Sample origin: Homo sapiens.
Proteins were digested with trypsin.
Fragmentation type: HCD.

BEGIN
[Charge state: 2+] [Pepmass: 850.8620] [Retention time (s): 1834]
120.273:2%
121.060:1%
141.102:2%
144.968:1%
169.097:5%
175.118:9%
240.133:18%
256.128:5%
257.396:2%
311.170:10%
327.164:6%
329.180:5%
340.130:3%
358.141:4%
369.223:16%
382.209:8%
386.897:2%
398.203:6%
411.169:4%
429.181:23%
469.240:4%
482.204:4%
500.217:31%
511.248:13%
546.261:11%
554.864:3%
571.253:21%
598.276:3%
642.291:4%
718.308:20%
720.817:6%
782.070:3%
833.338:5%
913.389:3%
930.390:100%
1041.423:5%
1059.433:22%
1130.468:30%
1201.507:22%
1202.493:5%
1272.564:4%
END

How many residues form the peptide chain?
Its length is 16 residues.

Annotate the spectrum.
141.102 (internal PA-CO), 169.097 (internal PA), 175.118 (y1), 240.133 (internal PAA), 256.128 (internal SPA), 311.170 (internal PAAA), 327.164 (internal SPAA), 340.130 (b3-H2O), 358.141 (b3), 382.209 (internal PAAAA), 411.169 (b4-H2O), 429.181 (b4), 482.204 (b5-H2O), 500.217 (b5), 511.248 (internal PAAAAE), 546.261 (y4), 571.253 (b6), 642.291 (b7), 718.308 (y6), 720.817 (y14 2+), 833.338 (y7), 930.390 (y8), 1041.423 (y9-H2O), 1059.433 (y9), 1130.468 (y10), 1201.507 (y11)

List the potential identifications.
1. [Acetyl]-MSPAAAAEPDGDQQDR (very high)

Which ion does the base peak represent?
m/z 930.390 is identified as y8, representing the last 8 residues (PDGDQQDR), charge 1+.

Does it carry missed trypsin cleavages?
It has none.

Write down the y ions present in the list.
y1, y4, y6, y7, y8, y9, y10, y11 and y14.